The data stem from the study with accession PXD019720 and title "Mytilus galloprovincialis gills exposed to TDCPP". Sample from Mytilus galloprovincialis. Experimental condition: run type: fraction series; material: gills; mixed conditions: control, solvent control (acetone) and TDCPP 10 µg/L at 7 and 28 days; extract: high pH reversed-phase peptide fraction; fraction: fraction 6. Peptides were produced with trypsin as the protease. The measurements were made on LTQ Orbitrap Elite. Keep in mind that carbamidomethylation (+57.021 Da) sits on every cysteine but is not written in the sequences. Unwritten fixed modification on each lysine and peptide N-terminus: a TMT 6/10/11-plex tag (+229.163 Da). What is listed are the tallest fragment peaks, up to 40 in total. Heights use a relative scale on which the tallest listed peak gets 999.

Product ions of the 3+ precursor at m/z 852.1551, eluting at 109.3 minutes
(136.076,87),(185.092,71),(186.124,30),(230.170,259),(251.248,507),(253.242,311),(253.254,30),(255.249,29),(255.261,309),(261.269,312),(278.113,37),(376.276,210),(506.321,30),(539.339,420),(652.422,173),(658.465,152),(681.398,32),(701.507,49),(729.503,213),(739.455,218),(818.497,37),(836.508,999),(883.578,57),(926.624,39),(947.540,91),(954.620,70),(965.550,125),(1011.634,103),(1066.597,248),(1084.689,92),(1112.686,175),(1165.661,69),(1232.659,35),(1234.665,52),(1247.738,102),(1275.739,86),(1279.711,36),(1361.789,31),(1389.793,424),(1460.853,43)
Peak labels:
  136.076 imm. Y
  185.092 int PS
  230.170 tag ion
  278.113 int YN
  376.276 y1+
  506.321 b7++
  539.339 y2+
  652.422 y3+
  658.465 b2+
  701.507 a3+
  729.503 b3+
  739.455 y4+
  818.497 y5-H2O+
  836.508 y5+
  883.578 b5+
  926.624 a6+
  947.540 y6-H2O+
  954.620 b6+
  965.550 y6+
  1011.634 b7+
  1066.597 y7+
  1084.689 a8+
  1112.686 b8+
  1165.661 y8+
  1275.739 b9+
  1279.711 y9+
  1361.789 a10+
  1389.793 b10+
Best candidate: AKAPGAGTYNVTEPSIYK
Certainty: 99%
PTMs: only the fixed ones | Formula: C108[13C]12H191N24[15N]3O33 | Error: +0.9 ppm | Explained intensity: 72% | Backbone bonds with an ion: 15 of 17 | Protein: Outer dense fiber protein 3 (MGAL_10B080979, A0A8B6DGA0) | Position in protein: 174-191 | Order not fixed by the main ion series: A1-K2, P4-G5